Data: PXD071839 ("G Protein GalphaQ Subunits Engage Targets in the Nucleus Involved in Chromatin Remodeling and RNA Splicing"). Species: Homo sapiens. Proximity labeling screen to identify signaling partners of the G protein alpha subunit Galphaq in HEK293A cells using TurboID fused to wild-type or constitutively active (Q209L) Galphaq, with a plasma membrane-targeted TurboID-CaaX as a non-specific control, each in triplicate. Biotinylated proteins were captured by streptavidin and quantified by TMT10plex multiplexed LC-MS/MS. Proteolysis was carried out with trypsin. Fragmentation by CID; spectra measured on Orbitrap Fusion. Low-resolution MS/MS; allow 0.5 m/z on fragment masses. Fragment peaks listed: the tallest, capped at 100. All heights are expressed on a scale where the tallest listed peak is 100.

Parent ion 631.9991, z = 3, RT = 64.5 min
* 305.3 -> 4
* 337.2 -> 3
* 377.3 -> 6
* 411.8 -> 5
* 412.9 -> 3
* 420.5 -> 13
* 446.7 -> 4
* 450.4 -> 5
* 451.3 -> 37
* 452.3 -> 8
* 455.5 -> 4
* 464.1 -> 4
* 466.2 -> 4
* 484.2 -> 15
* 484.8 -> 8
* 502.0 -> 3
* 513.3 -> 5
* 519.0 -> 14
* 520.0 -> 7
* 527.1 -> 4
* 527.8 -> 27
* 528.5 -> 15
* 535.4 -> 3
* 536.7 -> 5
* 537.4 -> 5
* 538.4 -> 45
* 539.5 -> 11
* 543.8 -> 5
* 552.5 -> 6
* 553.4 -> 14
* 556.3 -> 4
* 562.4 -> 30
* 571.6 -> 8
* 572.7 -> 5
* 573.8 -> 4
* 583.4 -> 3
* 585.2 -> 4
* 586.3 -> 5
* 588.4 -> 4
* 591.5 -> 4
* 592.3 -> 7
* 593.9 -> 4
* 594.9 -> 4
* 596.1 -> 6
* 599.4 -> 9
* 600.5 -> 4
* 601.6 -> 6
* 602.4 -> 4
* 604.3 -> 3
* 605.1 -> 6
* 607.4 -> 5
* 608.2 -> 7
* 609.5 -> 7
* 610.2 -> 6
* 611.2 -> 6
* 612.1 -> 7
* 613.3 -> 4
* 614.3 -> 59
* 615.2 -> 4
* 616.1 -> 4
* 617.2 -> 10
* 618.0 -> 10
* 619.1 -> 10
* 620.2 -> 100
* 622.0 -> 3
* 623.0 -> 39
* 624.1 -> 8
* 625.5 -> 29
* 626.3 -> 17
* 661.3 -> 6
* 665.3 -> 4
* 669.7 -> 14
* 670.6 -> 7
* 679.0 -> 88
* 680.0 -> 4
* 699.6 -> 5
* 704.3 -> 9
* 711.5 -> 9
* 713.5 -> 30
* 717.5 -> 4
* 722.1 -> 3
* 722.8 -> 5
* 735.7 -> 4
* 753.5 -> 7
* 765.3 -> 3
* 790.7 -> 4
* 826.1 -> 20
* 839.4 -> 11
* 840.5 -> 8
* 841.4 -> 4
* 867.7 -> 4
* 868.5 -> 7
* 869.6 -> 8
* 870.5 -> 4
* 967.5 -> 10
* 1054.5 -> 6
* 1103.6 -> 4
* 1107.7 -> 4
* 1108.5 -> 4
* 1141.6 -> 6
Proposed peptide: [+304.2071]-ENYQQSSQSSK[+304.2071], 99%
Modified residues: a TMTpro tag on the N-terminus and a TMTpro tag on K11
Monoisotopic mass: 1892.9725 Da
Backbone bonds with an ion: 8 of 10
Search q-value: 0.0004
Species: Homo sapiens
Residues the ladder does not order: E1-Y3
Annotation:
m/z 451.3: y1+
m/z 538.4: y2+
m/z 625.5: y3+
m/z 753.5: y4+
m/z 528.5: y7++
m/z 592.3: y8++
m/z 711.5: b3+
m/z 839.4: b4+
m/z 967.5: b5+
m/z 484.2: b5++
m/z 1054.5: b6+
m/z 527.8: b6++
m/z 1141.6: b7+
m/z 571.6: b7++
m/z 679.0: b9++
m/z 607.4: y3-H2O+
m/z 519.0: b6-H2O++
m/z 562.4: b7-H2O++
m/z 669.7: b9-H2O++
m/z 713.5: b10-H2O++
m/z 420.5: b4++ or y5++
m/z 452.3: y1+ iso1
m/z 539.5: y2+ iso1